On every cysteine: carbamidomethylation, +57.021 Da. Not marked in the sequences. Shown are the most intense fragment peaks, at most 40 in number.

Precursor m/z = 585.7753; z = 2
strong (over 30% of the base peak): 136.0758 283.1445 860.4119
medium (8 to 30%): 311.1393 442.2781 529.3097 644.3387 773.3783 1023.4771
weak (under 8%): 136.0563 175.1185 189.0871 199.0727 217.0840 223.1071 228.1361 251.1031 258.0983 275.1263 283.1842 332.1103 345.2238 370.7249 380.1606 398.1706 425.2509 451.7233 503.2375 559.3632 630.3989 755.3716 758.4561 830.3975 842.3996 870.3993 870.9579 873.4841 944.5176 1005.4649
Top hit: FYSEDSPGIR
Reliability: confident
Alternative assignments: none in contention
Chemical formula: C52H75N13O18
Theoretical neutral mass: 1169.5353 Da
Precursor error: +0.6 ppm
Matched intensity: 92%
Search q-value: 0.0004
Stretches of unproven order: G8-I9
What each peak is:
mz,ion
860.41,y8
283.14,a2
136.08,imm(Y)
529.31,y5
644.34,y6
1023.48,y9
311.14,b2
773.38,y7
442.28,y4
842.40,y8-H2O
175.12,y1
425.25,y4-NH3
251.10,YS internal
398.17,b3
1005.46,y9-H2O
332.11,SED internal
223.11,YS-CO internal
217.08,SE internal
189.09,SE-CO internal
380.16,b3-H2O
755.37,y7-H2O
503.24,y9-H2O++
345.22,y3
199.07,SE-H2O internal

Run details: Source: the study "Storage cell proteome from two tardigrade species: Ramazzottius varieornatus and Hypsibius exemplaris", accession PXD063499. Species listed for the study: Ramazzottius varieornatus and Hypsibius exemplaris. Storage cells from 100 starved adults per replicate isolated in HBSS, filtered (35 µm), processed with iST kit (lysis, trypsin digestion); nanoLC C18 120 min gradient, Orbitrap Exploris 480 with FAIMS (CV -45/-60), DDA HCD. Sample conditions: material: storage cells; treatment: starved 48 h. For digestion, trypsin was used. Note that the data were acquired on Orbitrap Exploris 480 with HCD fragmentation.